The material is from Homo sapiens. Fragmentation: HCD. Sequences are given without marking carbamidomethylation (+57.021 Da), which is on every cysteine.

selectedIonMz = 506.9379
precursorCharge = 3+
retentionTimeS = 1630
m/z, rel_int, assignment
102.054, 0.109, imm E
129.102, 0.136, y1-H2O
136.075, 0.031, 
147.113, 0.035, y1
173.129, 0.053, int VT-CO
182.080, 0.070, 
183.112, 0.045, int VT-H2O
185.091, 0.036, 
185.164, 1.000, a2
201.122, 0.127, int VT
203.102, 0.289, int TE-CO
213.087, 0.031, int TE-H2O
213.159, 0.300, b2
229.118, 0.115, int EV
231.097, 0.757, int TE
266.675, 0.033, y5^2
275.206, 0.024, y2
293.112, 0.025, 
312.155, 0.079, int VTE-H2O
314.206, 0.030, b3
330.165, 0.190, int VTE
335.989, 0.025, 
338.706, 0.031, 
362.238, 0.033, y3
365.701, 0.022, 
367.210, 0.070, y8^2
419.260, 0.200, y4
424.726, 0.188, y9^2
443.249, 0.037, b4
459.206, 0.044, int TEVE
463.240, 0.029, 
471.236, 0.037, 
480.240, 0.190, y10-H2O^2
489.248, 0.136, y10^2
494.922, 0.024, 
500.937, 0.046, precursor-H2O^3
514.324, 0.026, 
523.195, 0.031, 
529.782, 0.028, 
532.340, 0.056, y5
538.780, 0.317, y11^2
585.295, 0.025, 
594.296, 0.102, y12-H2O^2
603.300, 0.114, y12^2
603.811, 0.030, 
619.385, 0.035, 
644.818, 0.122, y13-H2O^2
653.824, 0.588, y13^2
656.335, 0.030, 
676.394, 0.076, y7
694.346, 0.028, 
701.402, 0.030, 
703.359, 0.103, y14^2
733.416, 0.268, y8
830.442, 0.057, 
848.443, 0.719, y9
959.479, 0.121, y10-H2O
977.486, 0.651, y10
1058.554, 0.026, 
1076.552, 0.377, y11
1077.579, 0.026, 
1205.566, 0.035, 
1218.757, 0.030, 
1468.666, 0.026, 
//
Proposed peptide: LVTEVEN[+0.9840]GGSLGSKK
Estimated confidence: very strong, 99%
Mods: deamidation on N7 | Chemical formula: C64H111N17O25 | Calculated monoisotopic mass: 1517.7937 Da | Share of listed intensity explained: 91% | Bonds covered: 13 of 14 | Measured neutral mass: 1517.792 Da | Order not fixed by the main ion series: G9-S10